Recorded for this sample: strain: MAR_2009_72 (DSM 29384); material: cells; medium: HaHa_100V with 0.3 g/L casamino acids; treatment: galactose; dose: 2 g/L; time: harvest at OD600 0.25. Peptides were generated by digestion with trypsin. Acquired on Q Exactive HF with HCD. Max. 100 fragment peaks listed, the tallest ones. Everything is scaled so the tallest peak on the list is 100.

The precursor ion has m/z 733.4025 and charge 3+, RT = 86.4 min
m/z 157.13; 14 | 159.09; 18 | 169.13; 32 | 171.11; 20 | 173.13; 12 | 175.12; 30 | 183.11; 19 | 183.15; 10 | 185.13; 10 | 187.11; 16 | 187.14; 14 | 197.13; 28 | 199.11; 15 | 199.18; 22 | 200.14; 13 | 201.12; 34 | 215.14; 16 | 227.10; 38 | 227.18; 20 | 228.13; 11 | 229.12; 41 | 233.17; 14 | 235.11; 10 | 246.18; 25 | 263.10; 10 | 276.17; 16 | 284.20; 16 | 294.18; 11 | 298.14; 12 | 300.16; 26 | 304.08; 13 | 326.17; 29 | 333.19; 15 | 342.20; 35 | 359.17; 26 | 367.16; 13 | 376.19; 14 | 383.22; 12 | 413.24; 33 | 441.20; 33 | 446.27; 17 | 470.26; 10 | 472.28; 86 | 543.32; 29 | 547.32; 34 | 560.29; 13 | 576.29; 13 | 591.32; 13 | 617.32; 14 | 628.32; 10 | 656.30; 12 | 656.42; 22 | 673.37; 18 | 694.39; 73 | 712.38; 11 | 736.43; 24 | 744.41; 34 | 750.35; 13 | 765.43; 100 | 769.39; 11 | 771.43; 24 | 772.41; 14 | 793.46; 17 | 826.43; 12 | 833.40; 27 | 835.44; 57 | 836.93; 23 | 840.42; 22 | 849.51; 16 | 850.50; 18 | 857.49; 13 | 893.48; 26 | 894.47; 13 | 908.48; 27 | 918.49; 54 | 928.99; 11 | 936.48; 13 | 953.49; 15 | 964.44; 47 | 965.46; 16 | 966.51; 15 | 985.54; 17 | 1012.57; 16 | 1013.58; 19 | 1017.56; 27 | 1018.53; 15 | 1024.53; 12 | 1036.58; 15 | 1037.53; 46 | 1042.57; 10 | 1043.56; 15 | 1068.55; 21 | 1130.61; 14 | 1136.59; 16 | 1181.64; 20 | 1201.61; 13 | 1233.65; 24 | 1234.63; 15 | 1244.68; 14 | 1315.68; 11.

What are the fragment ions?
246.18 [y2 +VK], 472.28 [y4 +PE], 543.32 [y5 +A], 771.43 [y7 +DL], 918.49 [y8 +F], 1017.56 [y9 +V], 1244.68 [y11 +NI], 836.93 [y15++], 893.48 [y16++ +L], 928.99 [y17++ +A], 985.54 [y18++ +L], 229.12 [b2 +LD], 342.20 [b3 +L], 413.24 [b4 +A], 1068.55 [b10], 1181.64 [b11 +I], 591.32 [b11++], 201.12 [a2], 298.14 [internal-APE], 300.16 [internal-DLA], 326.17 [internal-PEV], 376.19 [internal-FDL]

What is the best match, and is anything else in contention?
{"LDLALGFSHNIVFDLAPEVK": "firm"}